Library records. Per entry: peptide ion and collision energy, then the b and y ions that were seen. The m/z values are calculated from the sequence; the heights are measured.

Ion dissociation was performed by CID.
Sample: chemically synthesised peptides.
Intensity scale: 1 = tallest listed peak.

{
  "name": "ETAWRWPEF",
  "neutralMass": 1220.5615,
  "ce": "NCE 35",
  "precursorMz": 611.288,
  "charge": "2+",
  "peak_mz": [231.098,295.129,302.135,367.685,392.182,415.701,460.724,464.227,488.214,496.243,528.749,546.767,578.261,644.315,734.362,830.394,920.441,927.447,991.478,1056.490,1092.526],
  "intensity": [0.037,0.017,0.054,0.011,1.000,0.006,0.139,0.158,0.098,0.267,0.682,0.078,0.650,0.243,0.794,0.519,0.248,0.046,0.197,0.151,0.013],
  "annotation": ["b2","y2","b3","y5++","y3","b6++","y6++","b7++","b4","y7++","b8++","y8++","y4","b5","y5","b6","y6","b7","y7","b8","y8"]
}

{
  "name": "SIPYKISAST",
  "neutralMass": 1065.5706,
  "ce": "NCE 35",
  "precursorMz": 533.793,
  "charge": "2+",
  "peak_mz": [201.123,207.098,278.135,295.171,298.176,351.713,365.167,385.208,430.747,433.735,461.239,474.263,478.251,490.277,589.334,606.346,702.419,769.409,789.451,860.488,866.462,947.520],
  "intensity": [0.029,0.005,0.002,0.001,0.002,0.002,0.001,0.002,0.002,1.000,0.006,0.047,0.004,0.002,0.002,0.002,0.002,0.004,0.006,0.011,0.133,0.011],
  "annotation": ["b2","y2","y3","b5++","b3","b6++","y4","y7++","b8++","y8++","b4","b9++","y5","y9++","b5","y6","b6","y7","b7","b8","y8","b9"]
}

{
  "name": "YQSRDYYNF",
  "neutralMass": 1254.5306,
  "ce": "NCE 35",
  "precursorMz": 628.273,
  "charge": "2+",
  "peak_mz": [268.135,280.129,292.129,379.161,407.180,439.196,443.193,482.712,488.712,535.262,545.733,606.256,650.289,721.283,813.353,877.384,964.416,976.416,1090.459,1092.474],
  "intensity": [0.001,0.176,0.127,0.009,0.006,0.008,0.072,0.009,0.035,0.044,1.000,0.498,0.079,0.010,0.190,0.021,0.299,0.532,0.099,0.038],
  "annotation": ["b4++","y2","b2","b3","b6++","y6++","y3","y7++","b7++","b4","b8++","y4","b5","y5","b6","y6","y7","b7","b8","y8"]
}

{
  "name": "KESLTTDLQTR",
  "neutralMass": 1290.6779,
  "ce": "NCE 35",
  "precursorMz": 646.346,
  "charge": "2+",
  "peak_mz": [258.145,276.167,280.158,345.177,367.196,388.195,404.225,417.719,444.737,458.261,474.261,508.767,517.309,559.290,559.309,582.299,632.336,660.356,733.384,775.383,834.432,888.467,947.516,1016.526,1034.548,1117.573,1163.590],
  "intensity": [0.123,0.046,0.006,0.031,0.007,0.002,0.080,0.002,0.002,0.083,0.009,0.013,0.833,0.064,0.064,0.010,0.212,0.028,0.516,0.442,0.874,0.042,0.246,0.146,1.000,0.027,0.660],
  "annotation": ["b2","y2","b5++","b3","y6++","b7++","y3","y7++","b8++","b4","y8++","b9++","y4","b10++","b5","y10++","y5","b6","y6","b7","y7","b8","y8","b9","y9","b10","y10"]
}

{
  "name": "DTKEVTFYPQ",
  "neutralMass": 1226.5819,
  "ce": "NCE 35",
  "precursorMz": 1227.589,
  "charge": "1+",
  "peak_mz": [345.177,407.193,474.219,554.261,573.288,655.309,674.336,754.377,821.404,883.420,984.467,1011.515,1081.520,1112.562],
  "intensity": [0.001,0.007,0.014,0.002,0.046,0.020,0.039,0.009,0.159,0.021,1.000,0.016,0.082,0.112],
  "annotation": ["b3","y3","b4","y4","b5","y5","b6","y6","b7","y7","b8","y8","b9","y9"]
}

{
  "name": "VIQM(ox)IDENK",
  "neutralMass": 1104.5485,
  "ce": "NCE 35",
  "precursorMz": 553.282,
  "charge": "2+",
  "peak_mz": [213.160,261.156,341.218,383.176,390.198,447.205,488.254,503.747,505.225,601.338,618.309,716.365,765.345,845.407,893.403,959.450,1006.487],
  "intensity": [0.174,0.117,0.125,0.002,0.114,1.000,0.157,0.198,0.326,0.255,0.164,0.140,0.350,0.127,0.815,0.047,0.026],
  "annotation": ["b2","y2","b3","y6++","y3","y7++","b4","y8++","y4","b5","y5","b6","y6","b7","y7","b8","y8"]
}

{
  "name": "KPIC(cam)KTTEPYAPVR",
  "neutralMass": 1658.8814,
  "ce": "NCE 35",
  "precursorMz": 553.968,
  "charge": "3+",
  "peak_mz": [170.123,175.119,186.124,221.642,226.155,250.138,274.187,303.174,314.186,339.239,351.700,364.710,371.240,415.234,416.222,442.277,466.745,479.755,499.270,517.269,528.281,581.317,605.341,609.813,627.365,645.332,661.332,702.393,728.412,743.392,766.401,829.460,831.436,932.484,958.503,1033.531,1055.555,1161.626,1289.656,1321.657],
  "intensity": [0.002,0.049,0.012,0.004,0.046,0.004,0.022,0.017,0.018,0.068,0.748,0.017,0.239,0.063,0.028,0.321,0.024,0.243,0.087,0.043,0.134,0.045,0.252,0.049,0.076,0.065,0.148,0.955,0.034,0.049,1.000,0.034,0.095,0.044,0.199,0.037,0.001,0.018,0.001,0.002],
  "annotation": ["b3++","y1","y3++","y4++","b2","b4++","y2","y5++","b5++","b3","y6++","b6++","y3","b7++","y7++","y4","y8++","b8++","b4","y9++","b9++","y10++","y5","b10++","b5","b11++","y11++","y6","b6","b13++","y13++","b7","y7","y8","b8","y9","b9","y10","b11","y11"]
}